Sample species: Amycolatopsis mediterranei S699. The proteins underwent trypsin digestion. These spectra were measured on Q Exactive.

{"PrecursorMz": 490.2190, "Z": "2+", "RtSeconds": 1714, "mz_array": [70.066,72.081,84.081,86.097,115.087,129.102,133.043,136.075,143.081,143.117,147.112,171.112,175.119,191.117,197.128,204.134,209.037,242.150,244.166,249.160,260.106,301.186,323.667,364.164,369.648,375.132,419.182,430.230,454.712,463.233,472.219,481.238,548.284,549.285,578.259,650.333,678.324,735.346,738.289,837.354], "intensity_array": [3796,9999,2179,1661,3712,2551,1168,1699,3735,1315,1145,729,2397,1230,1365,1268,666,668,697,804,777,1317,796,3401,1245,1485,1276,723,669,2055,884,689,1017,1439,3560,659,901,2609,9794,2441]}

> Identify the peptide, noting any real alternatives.
AAVC[Carbamidomethyl]DVC[Carbamidomethyl]GK, 0.99

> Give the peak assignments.
imm(V) (72.081), imm(K-NH3) (84.081), a2 (115.087), y1-H2O (129.102), imm(C(cam)) (133.043), b2 (143.081), int(AV-CO) (143.117), y1 (147.112), int(AV) (171.112), y2 (204.134), b3 (242.150), int(VC[Carbamidomethyl]) (260.106), y3 (364.164), y6^2+ (369.648), int(VC[Carbamidomethyl]D) (375.132), y7^2+ (419.182), y4 (463.233), y5 (578.259), y6 (738.289), y7 (837.354)

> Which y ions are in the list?
y1, y2, y3, y4, y5, y6 and y7.

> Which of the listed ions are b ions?
b2 and b3.

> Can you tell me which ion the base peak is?
The peak at m/z 72.081 is imm(V): the immonium ion of valine.